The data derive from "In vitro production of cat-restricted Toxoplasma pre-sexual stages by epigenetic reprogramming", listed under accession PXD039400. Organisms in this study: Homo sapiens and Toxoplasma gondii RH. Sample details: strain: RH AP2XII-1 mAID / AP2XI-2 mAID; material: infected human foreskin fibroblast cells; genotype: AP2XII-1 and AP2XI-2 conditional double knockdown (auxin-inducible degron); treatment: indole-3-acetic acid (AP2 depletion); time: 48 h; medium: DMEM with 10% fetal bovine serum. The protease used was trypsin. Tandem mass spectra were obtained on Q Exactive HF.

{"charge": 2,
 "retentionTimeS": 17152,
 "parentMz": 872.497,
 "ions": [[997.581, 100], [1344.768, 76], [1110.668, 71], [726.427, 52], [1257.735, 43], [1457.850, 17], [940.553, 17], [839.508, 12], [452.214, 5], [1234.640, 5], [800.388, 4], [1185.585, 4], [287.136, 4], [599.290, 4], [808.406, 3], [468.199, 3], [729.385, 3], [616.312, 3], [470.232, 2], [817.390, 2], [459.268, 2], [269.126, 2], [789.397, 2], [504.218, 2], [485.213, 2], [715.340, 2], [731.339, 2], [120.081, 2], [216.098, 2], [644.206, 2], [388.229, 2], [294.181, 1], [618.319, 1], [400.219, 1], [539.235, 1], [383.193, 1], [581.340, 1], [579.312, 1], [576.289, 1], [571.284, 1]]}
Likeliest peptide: QSALSFLGTLPGIAGVGR, almost certain, 99%
Modifications: none
Calculated mass: 1742.9679 Da
Bonds covered: 11 of 17
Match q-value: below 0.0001
Protein's organism: Toxoplasma gondii
Observed mass: 1742.979 Da
Residues the ladder does not order: Q1-S2, P11-I13, G15-R18
Fragment assignments: imm. F at 120.08 | b2 at 216.10 | b3-H2O at 269.13 | b3 at 287.14 | b4-NH3 at 383.19 | y4 at 388.23 | b4 at 400.22 | y5 at 459.27 | b6-H2O at 616.31 | y8 at 726.43 | y9 at 839.51 | y10 at 940.55 | y11 at 997.58 | y12 at 1110.67 | y13 at 1257.74 | y14 at 1344.77 | y15 at 1457.85